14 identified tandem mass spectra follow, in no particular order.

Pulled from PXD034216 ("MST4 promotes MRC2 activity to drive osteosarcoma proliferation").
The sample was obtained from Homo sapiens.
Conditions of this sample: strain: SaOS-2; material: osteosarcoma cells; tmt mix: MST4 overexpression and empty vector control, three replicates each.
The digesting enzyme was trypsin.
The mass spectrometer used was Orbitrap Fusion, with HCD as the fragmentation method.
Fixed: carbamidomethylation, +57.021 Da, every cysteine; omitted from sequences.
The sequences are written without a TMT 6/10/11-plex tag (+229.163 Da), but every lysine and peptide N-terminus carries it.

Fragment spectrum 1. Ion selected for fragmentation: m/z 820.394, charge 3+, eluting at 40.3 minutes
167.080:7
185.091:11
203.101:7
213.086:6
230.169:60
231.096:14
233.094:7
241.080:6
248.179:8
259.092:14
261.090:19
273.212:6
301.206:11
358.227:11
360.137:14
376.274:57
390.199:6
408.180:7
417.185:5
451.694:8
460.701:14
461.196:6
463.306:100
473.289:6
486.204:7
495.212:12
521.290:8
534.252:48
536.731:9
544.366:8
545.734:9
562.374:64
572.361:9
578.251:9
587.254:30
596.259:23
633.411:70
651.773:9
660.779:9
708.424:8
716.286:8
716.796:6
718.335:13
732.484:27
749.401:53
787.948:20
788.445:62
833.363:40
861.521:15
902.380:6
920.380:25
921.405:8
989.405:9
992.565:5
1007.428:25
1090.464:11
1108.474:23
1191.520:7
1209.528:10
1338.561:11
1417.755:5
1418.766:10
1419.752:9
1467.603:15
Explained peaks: 376.274 is y1; 463.306 is y2; 562.374 is y3; 633.411 is y4; 732.484 is y5; 861.521 is y6; 992.565 is y7; 390.199 is b1; 534.252 is b3; 718.335 is b5; 833.363 is b6; 1007.428 is b8; 1108.474 is b9; 1209.528 is b10; 1338.561 is b11; 1467.603 is b12; 544.366 is y3-H2O; 358.227 is y5-NH3^2; 902.380 is b7-H2O; 1090.464 is b9-H2O; 1191.520 is b10-H2O; 167.080 is int(SP-H2O); 185.091 is int(SP); 203.101 is int(TT); 213.086 is int(TE-H2O); 231.096 is int(TE); 233.094 is int(EM-CO); 241.080 is int(EE-H2O); 259.092 is int(EE); 261.090 is int(EM); 360.137 is int(TEE); 230.169 is intact tag
Suggested sequence: CGSPSDSSTTEEMEVAVSK (99%)

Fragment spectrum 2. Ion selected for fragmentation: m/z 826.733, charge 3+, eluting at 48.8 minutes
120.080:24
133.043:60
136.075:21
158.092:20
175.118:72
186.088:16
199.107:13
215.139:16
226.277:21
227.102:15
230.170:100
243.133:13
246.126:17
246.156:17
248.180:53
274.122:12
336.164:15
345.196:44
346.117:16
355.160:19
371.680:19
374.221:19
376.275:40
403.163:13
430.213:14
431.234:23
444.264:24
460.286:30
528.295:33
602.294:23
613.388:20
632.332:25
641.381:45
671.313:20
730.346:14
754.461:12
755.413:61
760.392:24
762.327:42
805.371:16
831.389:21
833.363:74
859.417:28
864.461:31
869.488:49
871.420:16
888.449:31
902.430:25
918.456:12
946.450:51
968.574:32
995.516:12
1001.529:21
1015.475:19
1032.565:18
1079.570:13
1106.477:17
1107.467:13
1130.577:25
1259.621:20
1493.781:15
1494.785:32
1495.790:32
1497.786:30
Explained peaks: 175.118 is y1; 246.156 is y2; 460.286 is y4; 632.332 is y6; 760.392 is y7; 888.449 is y8; 1001.529 is y9; 1130.577 is y10; 1259.621 is y11; 345.196 is b1; 602.294 is b4; 762.327 is b5; 833.363 is b6; 946.450 is b7; 1106.477 is b8; 158.092 is y1-NH3; 871.420 is y8-NH3; 805.371 is a6; 918.456 is a7; 403.163 is int(CLE); 133.043 is Imm-C(cam); 230.170 is intact tag
Suggested sequence: DAGECAICLEELQQGDTIAR (99%)

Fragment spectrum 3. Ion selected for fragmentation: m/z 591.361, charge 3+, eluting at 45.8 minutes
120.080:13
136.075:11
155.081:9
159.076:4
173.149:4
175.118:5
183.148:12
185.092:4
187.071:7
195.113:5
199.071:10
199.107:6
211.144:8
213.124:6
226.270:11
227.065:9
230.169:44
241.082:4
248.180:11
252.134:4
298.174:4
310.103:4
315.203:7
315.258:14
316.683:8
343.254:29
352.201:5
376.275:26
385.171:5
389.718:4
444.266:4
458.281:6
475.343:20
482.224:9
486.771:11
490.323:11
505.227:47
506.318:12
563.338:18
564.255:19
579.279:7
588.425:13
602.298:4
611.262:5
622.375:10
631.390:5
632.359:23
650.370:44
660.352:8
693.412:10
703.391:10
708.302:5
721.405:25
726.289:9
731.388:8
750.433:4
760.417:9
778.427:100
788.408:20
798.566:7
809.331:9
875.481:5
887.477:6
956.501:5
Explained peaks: 376.275 is y1; 475.343 is y2; 588.425 is y3; 798.566 is y5; 660.352 is b5; 731.388 is b6; 788.408 is b7; 887.477 is b8; 956.501 is b9-H2O; 632.359 is a5; 703.391 is a6; 760.417 is a7; 230.169 is intact tag
Suggested sequence: TSQGGAGVSPLLVK (90%)

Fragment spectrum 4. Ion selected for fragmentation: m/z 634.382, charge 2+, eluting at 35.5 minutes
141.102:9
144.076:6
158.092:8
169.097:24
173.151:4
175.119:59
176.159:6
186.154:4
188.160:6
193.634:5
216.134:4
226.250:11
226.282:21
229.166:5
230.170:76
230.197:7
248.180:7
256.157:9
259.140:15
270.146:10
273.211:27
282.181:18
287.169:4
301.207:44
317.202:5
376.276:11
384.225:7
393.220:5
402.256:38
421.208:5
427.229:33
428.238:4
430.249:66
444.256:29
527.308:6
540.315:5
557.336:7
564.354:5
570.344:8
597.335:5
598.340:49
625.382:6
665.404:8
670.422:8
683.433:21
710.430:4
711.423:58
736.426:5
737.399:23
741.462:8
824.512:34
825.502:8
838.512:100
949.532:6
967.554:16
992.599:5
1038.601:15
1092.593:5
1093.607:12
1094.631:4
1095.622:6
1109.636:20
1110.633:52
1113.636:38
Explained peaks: 175.119 is y1; 444.256 is y4; 557.336 is y5; 670.422 is y6; 741.462 is y7; 838.512 is y8; 967.554 is y9; 301.207 is b1; 430.249 is b2; 527.308 is b3; 598.340 is b4; 711.423 is b5; 824.512 is b6; 992.599 is b8; 158.092 is y1-NH3; 259.140 is y2-NH3; 427.229 is y4-NH3; 540.315 is y5-NH3; 949.532 is y9-H2O; 273.211 is a1; 402.256 is a2; 570.344 is a4; 683.433 is a5; 625.382 is prec-H2O^2; 141.102 is int(PA-CO); 169.097 is int(PA); 270.146 is int(PAT); 282.181 is int(PAI); 230.170 is intact tag
Suggested sequence: AEPAIIPATR (99%)

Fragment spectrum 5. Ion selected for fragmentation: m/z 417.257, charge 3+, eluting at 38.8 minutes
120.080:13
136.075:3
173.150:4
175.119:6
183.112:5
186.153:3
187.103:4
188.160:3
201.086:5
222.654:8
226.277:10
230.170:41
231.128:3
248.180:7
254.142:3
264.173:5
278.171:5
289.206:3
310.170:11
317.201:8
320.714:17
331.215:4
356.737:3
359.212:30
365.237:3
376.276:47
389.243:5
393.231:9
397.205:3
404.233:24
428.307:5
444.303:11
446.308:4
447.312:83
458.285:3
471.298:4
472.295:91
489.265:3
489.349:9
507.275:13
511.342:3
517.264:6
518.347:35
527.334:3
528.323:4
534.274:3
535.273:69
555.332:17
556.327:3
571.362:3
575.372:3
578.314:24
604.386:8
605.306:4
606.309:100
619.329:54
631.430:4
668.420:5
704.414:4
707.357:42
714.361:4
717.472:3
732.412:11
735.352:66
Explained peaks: 376.276 is y1; 447.312 is y2; 518.347 is y3; 631.430 is y4; 359.212 is b1; 472.295 is b2; 619.329 is b3; 732.412 is b4; 555.332 is b3-CH4SO; 668.420 is b4-CH4SO; 331.215 is a1; 444.303 is a2; 704.414 is a4; 230.170 is intact tag
Suggested sequence: EIM[Oxidation]LAAK (99%)

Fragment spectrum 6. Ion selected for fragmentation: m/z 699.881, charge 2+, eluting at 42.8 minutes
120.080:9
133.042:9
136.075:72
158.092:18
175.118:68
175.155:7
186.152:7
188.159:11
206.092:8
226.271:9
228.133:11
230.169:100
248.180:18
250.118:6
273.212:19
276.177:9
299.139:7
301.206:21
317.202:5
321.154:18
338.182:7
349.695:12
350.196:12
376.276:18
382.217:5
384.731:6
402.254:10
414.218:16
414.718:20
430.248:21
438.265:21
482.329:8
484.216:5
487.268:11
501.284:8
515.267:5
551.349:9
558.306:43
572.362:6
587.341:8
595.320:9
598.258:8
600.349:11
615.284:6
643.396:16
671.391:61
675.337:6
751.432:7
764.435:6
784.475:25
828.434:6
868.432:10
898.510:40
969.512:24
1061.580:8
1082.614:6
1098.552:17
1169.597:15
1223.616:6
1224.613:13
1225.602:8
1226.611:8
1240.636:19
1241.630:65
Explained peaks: 175.118 is y1; 338.182 is y2; 615.284 is y4; 969.512 is y8; 1098.552 is y9; 301.206 is b1; 430.248 is b2; 501.284 is b3; 558.306 is b4; 671.391 is b5; 784.475 is b6; 898.510 is b7; 1061.580 is b8; 158.092 is y1-NH3; 321.154 is y2-NH3; 484.216 is y3-NH3; 598.258 is y4-NH3; 273.212 is a1; 402.254 is a2; 643.396 is a5; 228.133 is int(LN); 136.075 is Imm-Y; 230.169 is intact tag
Suggested sequence: AEAGILNYYR (99%)

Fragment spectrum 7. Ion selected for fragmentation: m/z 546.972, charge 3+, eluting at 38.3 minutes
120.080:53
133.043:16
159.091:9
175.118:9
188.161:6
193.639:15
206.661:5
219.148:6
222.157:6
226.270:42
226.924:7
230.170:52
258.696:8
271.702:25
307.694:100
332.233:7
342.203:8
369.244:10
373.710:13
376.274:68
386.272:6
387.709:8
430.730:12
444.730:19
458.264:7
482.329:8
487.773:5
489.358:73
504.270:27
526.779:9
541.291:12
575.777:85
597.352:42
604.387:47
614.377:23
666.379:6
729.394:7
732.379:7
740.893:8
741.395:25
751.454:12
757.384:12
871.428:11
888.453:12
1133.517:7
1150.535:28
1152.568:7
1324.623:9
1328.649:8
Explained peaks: 376.274 is y1; 489.358 is y2; 604.387 is y3; 751.454 is y4; 386.272 is b1; 193.639 is b1^2; 614.377 is b3; 307.694 is b3^2; 387.709 is b4^2; 888.453 is b5; 444.730 is b5^2; 575.777 is b7^2; 482.329 is b2-NH3; 597.352 is b3-NH3; 757.384 is b4-NH3; 871.428 is b5-NH3; 1133.517 is b7-NH3; 541.291 is prec-NH3^3; 120.080 is Imm-F; 133.043 is Imm-C(cam); 230.170 is intact tag
Suggested sequence: RLDCNFDIK (99%)

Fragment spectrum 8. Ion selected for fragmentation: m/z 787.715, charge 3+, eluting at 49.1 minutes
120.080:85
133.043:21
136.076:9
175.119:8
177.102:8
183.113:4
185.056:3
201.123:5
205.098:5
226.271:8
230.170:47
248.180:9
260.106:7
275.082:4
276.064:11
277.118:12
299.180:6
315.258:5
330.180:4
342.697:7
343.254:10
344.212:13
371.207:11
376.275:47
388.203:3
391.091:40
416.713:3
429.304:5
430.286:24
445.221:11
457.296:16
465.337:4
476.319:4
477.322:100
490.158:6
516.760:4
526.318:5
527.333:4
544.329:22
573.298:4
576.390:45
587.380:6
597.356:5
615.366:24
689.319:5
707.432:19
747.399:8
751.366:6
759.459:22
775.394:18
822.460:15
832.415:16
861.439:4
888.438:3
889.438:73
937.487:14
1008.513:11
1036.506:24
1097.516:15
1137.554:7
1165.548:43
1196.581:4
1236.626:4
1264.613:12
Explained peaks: 376.275 is y1; 477.322 is y2; 576.390 is y3; 707.432 is y4; 822.460 is y5; 937.487 is y6; 1097.516 is y7; 1196.581 is y8; 344.212 is b1; 457.296 is b2; 544.329 is b3; 615.366 is b4; 775.394 is b5; 832.415 is b6; 889.438 is b7; 1036.506 is b8; 1165.548 is b9; 1264.613 is b10; 526.318 is b3-H2O; 597.356 is b4-H2O; 429.304 is a2; 747.399 is a5; 861.439 is a7; 1008.513 is a8; 1137.554 is a9; 1236.626 is a10; 177.102 is int(GF-CO); 183.113 is int(LS-H2O); 201.123 is int(LS); 205.098 is int(GF); 260.106 is int(VC); 275.082 is int(CGG); 276.064 is int(CD); 277.118 is int(FE); 391.091 is int(CDD); 490.158 is int(VCDD); 120.080 is Imm-F; 133.043 is Imm-C(cam); 230.170 is intact tag
Suggested sequence: NLSACGGFEVCDDMVTK (99%)

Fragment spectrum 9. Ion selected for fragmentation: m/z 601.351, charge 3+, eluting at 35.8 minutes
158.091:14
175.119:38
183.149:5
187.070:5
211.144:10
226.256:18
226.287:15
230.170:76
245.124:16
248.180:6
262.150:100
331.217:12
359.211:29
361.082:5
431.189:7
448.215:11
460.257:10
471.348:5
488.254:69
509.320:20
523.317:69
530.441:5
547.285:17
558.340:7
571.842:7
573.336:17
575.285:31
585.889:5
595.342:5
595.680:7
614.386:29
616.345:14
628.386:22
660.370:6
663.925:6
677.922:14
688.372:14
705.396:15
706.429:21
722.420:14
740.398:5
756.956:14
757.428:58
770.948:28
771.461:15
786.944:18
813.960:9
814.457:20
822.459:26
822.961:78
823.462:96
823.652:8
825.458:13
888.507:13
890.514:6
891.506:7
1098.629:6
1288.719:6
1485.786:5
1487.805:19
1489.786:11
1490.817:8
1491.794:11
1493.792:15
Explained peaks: 175.119 is y1; 262.150 is y2; 448.215 is y4; 547.285 is y5; 660.370 is y6; 757.428 is y7; 614.386 is y9^2; 722.420 is y11^2; 359.211 is b1; 575.285 is b3; 688.372 is b4; 523.317 is b5^2; 571.842 is b6^2; 628.386 is b7^2; 677.922 is b8^2; 706.429 is b9^2; 770.948 is b10^2; 814.457 is b11^2; 158.091 is y1-NH3; 245.124 is y2-NH3; 431.189 is y4-NH3; 740.398 is y7-NH3; 331.217 is a1; 595.342 is prec-H2O^3; 595.680 is prec-NH3^3; 183.149 is int(PL-CO); 187.070 is int(GE); 211.144 is int(PL); 471.348 is int(LK); 230.170 is intact tag
Suggested sequence: ESELKPLVGESR (99%)

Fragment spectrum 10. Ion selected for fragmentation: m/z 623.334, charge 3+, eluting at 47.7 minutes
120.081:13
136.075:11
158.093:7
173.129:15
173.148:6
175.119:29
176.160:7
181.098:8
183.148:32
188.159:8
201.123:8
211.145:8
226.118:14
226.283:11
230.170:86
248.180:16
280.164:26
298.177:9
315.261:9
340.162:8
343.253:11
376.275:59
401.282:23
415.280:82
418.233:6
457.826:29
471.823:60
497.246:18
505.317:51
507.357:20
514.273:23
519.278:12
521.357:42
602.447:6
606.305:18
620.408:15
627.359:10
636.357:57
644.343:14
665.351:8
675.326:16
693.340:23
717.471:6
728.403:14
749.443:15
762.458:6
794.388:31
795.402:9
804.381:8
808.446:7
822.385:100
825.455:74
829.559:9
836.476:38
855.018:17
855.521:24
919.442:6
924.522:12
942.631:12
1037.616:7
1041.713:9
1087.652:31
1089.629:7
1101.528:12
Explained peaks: 376.275 is y1; 505.317 is y2; 636.357 is y3; 749.443 is y4; 836.476 is y5; 418.233 is b2; 519.278 is b3; 606.305 is b4; 693.340 is b5; 822.385 is b6; 919.442 is b7; 675.326 is b5-H2O; 804.381 is b6-H2O; 665.351 is a5; 794.388 is a6; 280.164 is int(PIS-H2O); 298.177 is int(PIS); 230.170 is intact tag
Suggested sequence: GMTSSEPISIMEK (99%)

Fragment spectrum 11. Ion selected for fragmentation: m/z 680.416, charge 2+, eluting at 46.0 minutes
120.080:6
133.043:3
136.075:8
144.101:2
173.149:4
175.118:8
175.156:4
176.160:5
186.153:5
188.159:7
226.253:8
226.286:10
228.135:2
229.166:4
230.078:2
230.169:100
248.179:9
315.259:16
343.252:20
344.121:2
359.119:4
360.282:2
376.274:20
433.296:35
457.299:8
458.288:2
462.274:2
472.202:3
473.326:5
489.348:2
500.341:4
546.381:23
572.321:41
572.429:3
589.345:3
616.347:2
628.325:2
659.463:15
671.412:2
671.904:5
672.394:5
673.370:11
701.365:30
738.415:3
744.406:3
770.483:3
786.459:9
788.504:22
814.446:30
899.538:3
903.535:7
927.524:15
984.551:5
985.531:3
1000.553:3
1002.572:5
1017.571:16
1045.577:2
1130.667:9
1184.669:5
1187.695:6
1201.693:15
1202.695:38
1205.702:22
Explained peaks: 376.274 is y1; 433.296 is y2; 546.381 is y3; 659.463 is y4; 788.504 is y5; 903.535 is y6; 1017.571 is y7; 343.252 is b1; 457.299 is b2; 572.321 is b3; 701.365 is b4; 814.446 is b5; 927.524 is b6; 984.551 is b7; 1000.553 is y7-NH3; 315.259 is a1; 673.370 is a4; 899.538 is a6; 671.412 is prec-H2O^2; 671.904 is prec-NH3^2; 230.078 is int(ND); 359.119 is int(NDE); 472.202 is int(NDEL); 230.169 is intact tag
Suggested sequence: LNDELLGK (99%)

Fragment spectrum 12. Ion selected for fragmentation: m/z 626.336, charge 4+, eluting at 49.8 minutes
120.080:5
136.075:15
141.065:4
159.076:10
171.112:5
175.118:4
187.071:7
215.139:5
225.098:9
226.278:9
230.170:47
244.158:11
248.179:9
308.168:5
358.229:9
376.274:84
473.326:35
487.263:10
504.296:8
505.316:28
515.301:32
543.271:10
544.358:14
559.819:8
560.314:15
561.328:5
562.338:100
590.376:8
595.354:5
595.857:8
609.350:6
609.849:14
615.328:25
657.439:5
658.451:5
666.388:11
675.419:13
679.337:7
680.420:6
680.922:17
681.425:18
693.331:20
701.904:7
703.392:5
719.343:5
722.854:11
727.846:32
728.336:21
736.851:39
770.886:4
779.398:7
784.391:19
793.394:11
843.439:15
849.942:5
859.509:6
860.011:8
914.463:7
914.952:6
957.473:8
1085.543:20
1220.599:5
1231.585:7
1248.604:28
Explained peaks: 376.274 is y1; 505.316 is y2; 562.338 is y3; 675.419 is y4; 358.229 is b1; 487.263 is b2; 615.328 is b3; 843.439 is b5; 957.473 is b6; 1085.543 is b7; 1248.604 is b8; 693.331 is b9^2; 736.851 is b10^2; 793.394 is b11^2; 849.942 is b12^2; 914.463 is b13^2; 244.158 is y2-H2O^2; 1231.585 is b8-NH3; 727.846 is b10-H2O^2; 728.336 is b10-NH3^2; 784.391 is b11-H2O^2; 159.076 is int(GE-CO); 171.112 is int(LG); 187.071 is int(GE); 225.098 is int(HS); 136.075 is Imm-Y; 230.170 is intact tag
Suggested sequence: QEQIDNQYHSLLELGEK (99%)

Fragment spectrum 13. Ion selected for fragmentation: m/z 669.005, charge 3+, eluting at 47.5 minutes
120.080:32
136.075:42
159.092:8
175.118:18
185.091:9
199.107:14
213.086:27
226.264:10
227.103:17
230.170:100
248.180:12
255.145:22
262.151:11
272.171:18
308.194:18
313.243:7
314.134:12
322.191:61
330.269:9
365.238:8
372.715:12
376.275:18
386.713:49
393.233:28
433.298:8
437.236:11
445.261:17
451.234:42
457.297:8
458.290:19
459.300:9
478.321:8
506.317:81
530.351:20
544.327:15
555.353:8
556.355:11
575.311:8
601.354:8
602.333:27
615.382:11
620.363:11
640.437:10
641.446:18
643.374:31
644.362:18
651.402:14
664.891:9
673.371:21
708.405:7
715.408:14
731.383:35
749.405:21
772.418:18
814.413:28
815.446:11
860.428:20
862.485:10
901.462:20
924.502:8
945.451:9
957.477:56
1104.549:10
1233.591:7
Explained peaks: 175.118 is y1; 272.171 is y2; 731.383 is y6; 860.428 is y7; 957.477 is y8; 1104.549 is y9; 1233.591 is y10; 393.233 is b1; 506.317 is b2; 643.374 is b3; 322.191 is b3^2; 772.418 is b4; 386.713 is b4^2; 901.462 is b5; 451.234 is b5^2; 255.145 is y2-NH3; 365.238 is a1; 478.321 is a2; 615.382 is a3; 199.107 is int(PE-CO); 227.103 is int(PE); 314.134 is int(PES); 120.080 is Imm-F; 136.075 is Imm-Y; 159.092 is Imm-W; 230.170 is intact tag
Suggested sequence: YLHEEFPESWSVPR (99%)

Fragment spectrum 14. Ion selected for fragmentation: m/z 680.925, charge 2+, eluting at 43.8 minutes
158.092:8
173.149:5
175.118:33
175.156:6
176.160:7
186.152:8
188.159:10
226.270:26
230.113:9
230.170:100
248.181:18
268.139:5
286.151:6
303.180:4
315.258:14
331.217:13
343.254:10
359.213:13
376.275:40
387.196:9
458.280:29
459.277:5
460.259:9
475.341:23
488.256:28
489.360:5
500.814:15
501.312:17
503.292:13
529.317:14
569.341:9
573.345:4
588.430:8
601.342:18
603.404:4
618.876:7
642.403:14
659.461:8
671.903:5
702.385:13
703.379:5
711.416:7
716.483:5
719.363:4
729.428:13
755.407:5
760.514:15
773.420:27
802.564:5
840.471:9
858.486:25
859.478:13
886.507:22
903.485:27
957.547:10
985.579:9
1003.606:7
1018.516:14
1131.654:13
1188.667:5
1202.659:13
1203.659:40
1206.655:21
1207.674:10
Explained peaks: 376.275 is y1; 475.341 is y2; 588.430 is y3; 659.461 is y4; 760.514 is y5; 359.213 is b1; 488.256 is b2; 601.342 is b3; 702.385 is b4; 773.420 is b5; 886.507 is b6; 985.579 is b7; 755.407 is b5-H2O; 331.217 is a1; 460.259 is a2; 573.345 is a3; 230.170 is intact tag
Suggested sequence: EEITAIVK (99%)